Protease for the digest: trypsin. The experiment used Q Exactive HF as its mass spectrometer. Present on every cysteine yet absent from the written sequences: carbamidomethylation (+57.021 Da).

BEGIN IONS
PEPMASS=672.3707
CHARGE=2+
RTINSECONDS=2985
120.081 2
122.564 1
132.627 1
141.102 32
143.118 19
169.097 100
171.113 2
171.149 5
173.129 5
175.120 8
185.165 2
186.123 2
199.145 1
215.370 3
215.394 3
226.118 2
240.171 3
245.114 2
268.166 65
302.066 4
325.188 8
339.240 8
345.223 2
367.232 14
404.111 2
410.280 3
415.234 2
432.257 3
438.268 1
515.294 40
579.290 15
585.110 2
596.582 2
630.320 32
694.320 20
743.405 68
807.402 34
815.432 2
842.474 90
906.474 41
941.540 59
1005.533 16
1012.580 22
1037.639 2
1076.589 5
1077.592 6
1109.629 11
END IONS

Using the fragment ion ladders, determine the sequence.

Precursor m/z 672.3707 at 2+ works out to 1342.727 Da neutral mass.

y ions in order from the C-terminus, measured from water plus a proton (19.018):
y1 175.120: +156.102 = R
y3 345.223: +170.103 = maybe A + V, or G + L/I; order not shown
y4 432.257: +87.034 = S
y5 579.290: +147.033 = M(+15.99)
y6 694.320: +115.030 = D
y7 807.402: +113.082 = L/I
y8 906.474: +99.072 = V
y9 1005.533: +99.059 = V
y10 1076.589: +71.056 = A
From the final y ion to the full peptide (MH+): 267.15 = a stretch of undetermined residues

From the N-terminus, the b series, with one proton (1.007) as its origin:
b2 171.113: +170.106 = maybe A + V, or G + L/I; order not shown
b3 268.166: +97.053 = P
b5 438.268: +170.102 = maybe A + V, or G + L/I; order not shown

So far the sequence reads <gap 170.106>PAVVLDM[+15.9949]S<gap 170.103>R, with masses in place of the unread parts. L stands for leucine or isoleucine, which have the same mass.

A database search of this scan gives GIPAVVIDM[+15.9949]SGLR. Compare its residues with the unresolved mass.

The gap of 170.106 is GI, calculated 170.106.
The gap of 170.103 is GL, calculated 170.106.
The peptide's calculated mass is 1342.728 Da.

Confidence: near certain, 99%
Fragment assignments:
a2 143.118
b2 171.113
y1 175.120
a3 240.171
b3 268.166
y3 345.223
int PAVV 367.232
a5 410.280
y4-NH3 415.234
y4 432.257
b5 438.268
y5-CH4SO 515.294
y5 579.290
y6-CH4SO 630.320
y6 694.320
y7-CH4SO 743.405
y7 807.402
y8-CH4SO 842.474
y8 906.474
y9-CH4SO 941.540
y9 1005.533
y10-CH4SO 1012.580
y10 1076.589
y10 isotope 1077.592
y11-CH4SO 1109.629